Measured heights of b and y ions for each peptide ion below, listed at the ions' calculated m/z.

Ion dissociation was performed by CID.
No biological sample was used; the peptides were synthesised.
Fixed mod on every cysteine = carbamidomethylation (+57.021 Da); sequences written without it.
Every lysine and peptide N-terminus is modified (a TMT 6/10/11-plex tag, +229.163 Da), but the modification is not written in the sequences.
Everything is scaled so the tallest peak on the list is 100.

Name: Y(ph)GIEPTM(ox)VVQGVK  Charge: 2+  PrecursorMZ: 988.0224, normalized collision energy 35
376.276  33.0 y1
473.200  18.0 b1
475.344  7.0 y2
530.221  11.0 b2
532.366  25.0 y3
602.352  3.0 y9++
643.305  35.0 b3
660.424  23.0 y4
666.873  1.0 y10++
723.415  7.0 y11++
751.926  3.0 y12++
759.493  24.0 y5
772.348  100.0 b4
858.561  13.0 y6
869.401  4.0 b5
970.448  36.0 b6
1005.596  4.0 y7
1106.644  2.0 y8
1117.484  3.0 b7
1203.697  56.0 y9
1216.552  10.0 b8
1315.621  21.0 b9
1332.740  14.0 y10
1443.679  14.0 b10
1445.823  3.0 y11
1500.701  4.0 b11
1502.845  16.0 y12
1599.769  20.0 b12

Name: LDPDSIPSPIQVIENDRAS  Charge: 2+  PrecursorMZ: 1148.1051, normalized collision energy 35
333.188  2.0 y3
343.254  3.0 b1
448.215  1.0 y4
458.281  100.0 b2
555.334  1.0 b3
562.258  8.0 y5
572.801  2.0 y10++
670.361  53.0 b4
691.301  7.0 y6
713.370  4.0 y13++
757.393  23.0 b5
804.385  8.0 y7
813.428  5.0 y15++
870.477  30.0 b6
903.453  9.0 y8
919.468  4.0 y17++
967.530  5.0 b7
976.982  12.0 y18++
1031.512  7.0 y9
1054.562  12.0 b8
1060.065  11.0 b17++
1095.584  20.0 b18++
1241.648  13.0 y11
1264.699  5.0 b10
1328.680  4.0 y12
1392.757  6.0 b11
1425.733  81.0 y13
1491.826  5.0 b12
1538.817  8.0 y14
1604.910  7.0 b13
1625.849  66.0 y15
1733.952  7.0 b14
1740.876  2.0 y16
1837.929  99.0 y17
1847.995  1.0 b15
1952.956  4.0 y18
1963.022  11.0 b16

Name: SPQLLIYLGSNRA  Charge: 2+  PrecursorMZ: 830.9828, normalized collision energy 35
317.202  26.8 b1
414.255  2.4 b2
447.231  2.4 y4
504.252  13.4 y5
542.314  18.3 b3
617.337  13.4 y6
655.398  32.9 b4
672.885  3.7 y12++
768.482  52.4 b5
780.400  52.4 y7
786.459  36.6 b12++
881.566  40.2 b6
893.484  34.2 y8
1006.568  32.9 y9
1044.629  23.2 b7
1119.652  17.1 y10
1157.713  13.4 b8
1214.735  4.9 b9
1247.711  4.9 y11
1301.767  2.4 b10
1344.763  100.0 y12
1415.810  2.4 b11

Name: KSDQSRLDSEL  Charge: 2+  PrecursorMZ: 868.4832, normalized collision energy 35
580.843  8.0 b6++
587.428  6.0 b1
637.385  4.0 b7++
674.460  2.0 b2
694.899  100.0 b8++
732.389  1.0 y6
738.415  3.0 b9++
789.487  63.0 b3
802.936  21.0 b10++
819.421  2.0 y7
917.546  2.0 b4
947.479  29.0 y8
1062.506  2.0 y9
1149.538  5.0 y10